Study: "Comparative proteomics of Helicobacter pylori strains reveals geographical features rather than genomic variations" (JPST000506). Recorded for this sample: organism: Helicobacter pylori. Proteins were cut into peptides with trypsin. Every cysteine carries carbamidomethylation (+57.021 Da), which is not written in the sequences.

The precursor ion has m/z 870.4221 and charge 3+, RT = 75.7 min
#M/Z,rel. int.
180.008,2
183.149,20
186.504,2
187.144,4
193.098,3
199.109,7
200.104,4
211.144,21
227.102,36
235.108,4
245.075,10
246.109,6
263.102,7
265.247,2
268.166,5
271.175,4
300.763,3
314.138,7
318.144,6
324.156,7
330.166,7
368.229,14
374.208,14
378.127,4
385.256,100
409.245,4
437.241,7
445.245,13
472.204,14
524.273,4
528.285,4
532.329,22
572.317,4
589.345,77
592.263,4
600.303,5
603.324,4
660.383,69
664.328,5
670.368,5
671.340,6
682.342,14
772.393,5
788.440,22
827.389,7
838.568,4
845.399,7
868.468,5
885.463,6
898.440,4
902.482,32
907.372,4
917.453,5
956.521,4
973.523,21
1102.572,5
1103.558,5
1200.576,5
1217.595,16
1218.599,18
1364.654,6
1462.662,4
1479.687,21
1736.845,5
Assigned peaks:
y3: 385.256
y4: 532.329
y5: 589.345
y6: 660.383
y7: 788.440
y8: 902.482
y9: 973.523
y10: 1102.572
y11: 1217.595
y12: 1364.654
y13: 1479.687
b3: 246.109
b5: 472.204
b7: 682.342
b8: 845.399
y2-NH3: 271.175
y3-NH3: 368.229
y5-NH3: 572.317
y8-NH3: 885.463
y11-NH3: 1200.576
y13-NH3: 1462.662
b7-H2O: 664.328
b8-H2O: 827.389
b9-H2O: 898.440
internal-PI-CO: 183.149
internal-PE-CO: 199.109
internal-QA: 200.104
internal-PI: 211.144
internal-PE: 227.102
internal-YA: 235.108
internal-DE: 245.075
internal-DF: 263.102
internal-SPE: 314.138
internal-PEP: 324.156
internal-TID: 330.166
internal-PIY: 374.208
internal-DFD: 378.127
internal-PEPI: 437.241
internal-PIYA: 445.245
internal-PEPIY: 600.303
internal-PEPIYA: 671.340
y10 isotope: 1103.558
y11 isotope: 1218.599
First choice: SASPEPIYATIDFDEANQAGFPLR
Confidence: 99%
Other candidates: nothing close
Elemental formula: C117H173N29O39; Calculated monoisotopic mass: 2608.2445 Da; Error: -0.0 ppm; Species: Helicobacter pylori; Neutral mass: 2608.244 Da